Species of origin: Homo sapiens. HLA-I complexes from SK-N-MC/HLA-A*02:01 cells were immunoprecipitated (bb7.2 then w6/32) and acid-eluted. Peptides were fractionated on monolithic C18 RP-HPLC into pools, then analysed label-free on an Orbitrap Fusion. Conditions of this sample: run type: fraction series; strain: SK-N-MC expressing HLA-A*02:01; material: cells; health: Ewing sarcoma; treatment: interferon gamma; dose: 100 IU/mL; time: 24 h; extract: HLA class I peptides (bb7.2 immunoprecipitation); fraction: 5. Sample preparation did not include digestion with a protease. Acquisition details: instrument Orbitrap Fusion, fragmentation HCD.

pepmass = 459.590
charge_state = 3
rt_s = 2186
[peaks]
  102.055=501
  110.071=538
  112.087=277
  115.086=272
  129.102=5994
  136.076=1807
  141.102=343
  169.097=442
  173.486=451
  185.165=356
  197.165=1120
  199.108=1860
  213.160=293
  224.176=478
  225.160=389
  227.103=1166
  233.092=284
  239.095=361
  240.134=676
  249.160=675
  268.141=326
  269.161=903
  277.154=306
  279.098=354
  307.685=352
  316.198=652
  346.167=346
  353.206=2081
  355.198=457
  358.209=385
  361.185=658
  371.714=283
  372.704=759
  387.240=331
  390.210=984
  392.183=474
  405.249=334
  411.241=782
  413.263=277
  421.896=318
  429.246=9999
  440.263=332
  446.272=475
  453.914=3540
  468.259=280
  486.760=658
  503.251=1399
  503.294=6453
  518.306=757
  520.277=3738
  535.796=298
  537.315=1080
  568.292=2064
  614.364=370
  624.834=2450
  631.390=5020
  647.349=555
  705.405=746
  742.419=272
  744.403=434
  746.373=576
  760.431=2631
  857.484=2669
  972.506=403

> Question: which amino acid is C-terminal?
Leucine or isoleucine (L/I).

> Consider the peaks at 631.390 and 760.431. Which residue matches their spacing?
Delta = 129.041; match: glutamate (E) (residue mass 129.043).

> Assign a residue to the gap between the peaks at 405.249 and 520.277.
Observed 115.028, residue mass 115.027, matched to aspartate (D).

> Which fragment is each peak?
446.272,y4+
503.294,y5+
631.390,y6+
316.198,y6++
760.431,y7+
857.484,y8+
429.246,y8++
972.506,y9+
486.760,y9++
568.292,y10++
624.834,y11++
405.249,b3+
520.277,b4+
746.373,b6+
358.209,y3-NH3+
614.364,y6-NH3+
307.685,y6-NH3++
742.419,y7-H2O+
371.714,y7-H2O++
224.176,b2-H2O+
225.160,b2-NH3+
387.240,b3-H2O+
503.251,b4-NH3+
453.914,parent-NH3+++
199.108,int(PE-CO)
227.103,int(PE)
249.160,int(LY-CO)
277.154,int(LY)
279.098,int(YD)
355.198,int(PEK)
392.183,int(LYD)
413.263,int(KGAR)
102.055,immonium E
112.087,immonium R-NH3
136.076,immonium Y

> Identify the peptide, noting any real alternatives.
KLYDPEKGARSL - confident, 99%

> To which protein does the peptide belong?
E3 ubiquitin-protein ligase Praja-1 (PJA1, Q8NG27), residues 150 to 161.